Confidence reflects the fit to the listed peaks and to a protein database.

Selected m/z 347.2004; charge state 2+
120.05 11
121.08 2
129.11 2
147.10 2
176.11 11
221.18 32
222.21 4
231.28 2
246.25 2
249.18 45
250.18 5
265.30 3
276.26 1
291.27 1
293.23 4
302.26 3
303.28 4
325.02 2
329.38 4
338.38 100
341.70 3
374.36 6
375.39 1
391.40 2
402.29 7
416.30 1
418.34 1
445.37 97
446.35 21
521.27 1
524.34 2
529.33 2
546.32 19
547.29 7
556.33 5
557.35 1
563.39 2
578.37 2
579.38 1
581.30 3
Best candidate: FTAAGVK (confident, 99%)
Modifications: none | Formula: C32H52N8O9 | Calculated mass: 692.3857 Da | Error: +0.8 ppm | Matched intensity: 80% | Backbone bonds with an ion: 5 of 6
Fragment assignments:
- prec-H2O++, 338.38
- y5, 445.37
- b2, 249.18
- a2, 221.18
- y5 isotope, 446.35
- y6, 546.32
- b6, 547.29
- y4, 374.36
- y3, 303.28
- b3-H2O, 302.26
- y1, 147.10
- b2-H2O, 231.28
- y4 isotope, 375.39

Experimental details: Species listed for the study: Bathymodiolus thermophilus and Bathymodiolus azoricus. Recorded for this sample: material: gill tissue. Cleavage enzyme: trypsin. MS2 resolution: low (0.5 m/z tolerance).